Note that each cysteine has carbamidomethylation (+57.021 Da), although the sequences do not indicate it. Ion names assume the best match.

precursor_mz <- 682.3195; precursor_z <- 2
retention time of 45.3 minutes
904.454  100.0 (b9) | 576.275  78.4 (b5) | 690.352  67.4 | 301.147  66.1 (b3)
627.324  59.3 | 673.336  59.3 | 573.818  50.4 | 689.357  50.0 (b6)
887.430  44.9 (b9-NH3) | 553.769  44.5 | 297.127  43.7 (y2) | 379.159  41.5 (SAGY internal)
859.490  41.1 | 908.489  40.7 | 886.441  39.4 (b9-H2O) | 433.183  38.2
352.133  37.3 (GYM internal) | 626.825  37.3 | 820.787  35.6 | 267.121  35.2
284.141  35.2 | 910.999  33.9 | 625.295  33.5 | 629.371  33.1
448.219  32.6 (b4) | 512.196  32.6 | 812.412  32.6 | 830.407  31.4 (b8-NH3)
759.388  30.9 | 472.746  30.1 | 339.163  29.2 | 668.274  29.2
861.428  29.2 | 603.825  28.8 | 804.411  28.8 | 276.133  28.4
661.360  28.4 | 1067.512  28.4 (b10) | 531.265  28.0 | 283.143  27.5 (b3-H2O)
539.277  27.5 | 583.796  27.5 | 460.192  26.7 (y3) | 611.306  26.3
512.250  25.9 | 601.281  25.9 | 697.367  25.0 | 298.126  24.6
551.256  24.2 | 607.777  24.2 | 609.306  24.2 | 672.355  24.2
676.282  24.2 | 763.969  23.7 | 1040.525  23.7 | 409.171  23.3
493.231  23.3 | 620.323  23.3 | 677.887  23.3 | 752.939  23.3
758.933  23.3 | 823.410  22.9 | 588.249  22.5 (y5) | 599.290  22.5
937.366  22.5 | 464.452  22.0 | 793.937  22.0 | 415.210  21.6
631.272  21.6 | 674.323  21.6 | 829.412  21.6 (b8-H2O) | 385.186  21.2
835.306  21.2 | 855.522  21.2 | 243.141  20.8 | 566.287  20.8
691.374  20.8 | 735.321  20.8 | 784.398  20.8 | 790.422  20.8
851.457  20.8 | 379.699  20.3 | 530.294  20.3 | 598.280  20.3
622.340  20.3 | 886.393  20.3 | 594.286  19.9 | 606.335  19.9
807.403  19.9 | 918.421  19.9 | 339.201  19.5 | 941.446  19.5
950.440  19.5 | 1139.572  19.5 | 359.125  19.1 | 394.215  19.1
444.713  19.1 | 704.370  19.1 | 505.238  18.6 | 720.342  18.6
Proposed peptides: {"NSVFQLSAGYMF": 0.99}
Modifications: none; Formula: C63H90N14O18S; Share of listed intensity explained: 24%; Neutral mass: 1362.624 Da; Order not shown by the fragments: N1-V3, A8-G9, M11-F12

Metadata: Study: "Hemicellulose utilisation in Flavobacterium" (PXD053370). Taxon: Flavobacterium sp. F52. Cultures harvested at mid-late growth, lysed by boiling in LDS buffer, single SDS-PAGE gel band excised, reduced/alkylated, trypsin digested; nanoLC-ESI-MS/MS on Orbitrap Fusion, 60 min gradient, 25 cm column; MaxQuant LFQ. Experimental condition: strain: DSM2064 (UW101); material: whole cells; medium: minimal A medium with xyloglucan. The protease used was trypsin. Instrument of acquisition: Orbitrap Fusion.